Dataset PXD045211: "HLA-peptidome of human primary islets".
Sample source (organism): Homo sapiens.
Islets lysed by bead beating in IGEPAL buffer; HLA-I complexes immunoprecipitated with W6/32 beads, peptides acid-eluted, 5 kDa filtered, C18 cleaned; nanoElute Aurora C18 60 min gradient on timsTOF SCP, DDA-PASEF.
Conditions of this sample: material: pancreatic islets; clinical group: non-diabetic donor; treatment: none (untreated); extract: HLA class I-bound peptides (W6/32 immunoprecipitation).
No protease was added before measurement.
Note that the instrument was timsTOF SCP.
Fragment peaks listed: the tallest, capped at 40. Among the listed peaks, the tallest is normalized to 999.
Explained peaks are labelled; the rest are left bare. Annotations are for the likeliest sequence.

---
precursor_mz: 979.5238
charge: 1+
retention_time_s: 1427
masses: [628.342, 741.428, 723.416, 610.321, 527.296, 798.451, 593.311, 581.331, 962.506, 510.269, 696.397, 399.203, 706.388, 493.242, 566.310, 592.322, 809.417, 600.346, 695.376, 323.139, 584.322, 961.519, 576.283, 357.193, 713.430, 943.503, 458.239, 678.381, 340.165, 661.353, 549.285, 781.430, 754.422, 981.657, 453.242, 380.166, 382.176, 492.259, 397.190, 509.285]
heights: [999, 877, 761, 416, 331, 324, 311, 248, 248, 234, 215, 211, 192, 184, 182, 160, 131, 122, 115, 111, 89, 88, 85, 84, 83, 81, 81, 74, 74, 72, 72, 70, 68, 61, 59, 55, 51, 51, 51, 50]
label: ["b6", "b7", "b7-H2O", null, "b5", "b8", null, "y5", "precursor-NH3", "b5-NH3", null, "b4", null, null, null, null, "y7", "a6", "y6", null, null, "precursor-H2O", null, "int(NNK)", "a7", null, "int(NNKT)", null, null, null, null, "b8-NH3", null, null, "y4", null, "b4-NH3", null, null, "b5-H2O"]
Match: GLNNKTIGY
Match confidence: high
Next best: -
Modifications: none | Formula: C43H70N12O14 | Monoisotopic mass: 978.5134 Da | Matched intensity: 67% | Cleavages seen: 7 of 8 | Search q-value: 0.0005 | Species: Homo sapiens | Residues the ladder does not order: G1-L2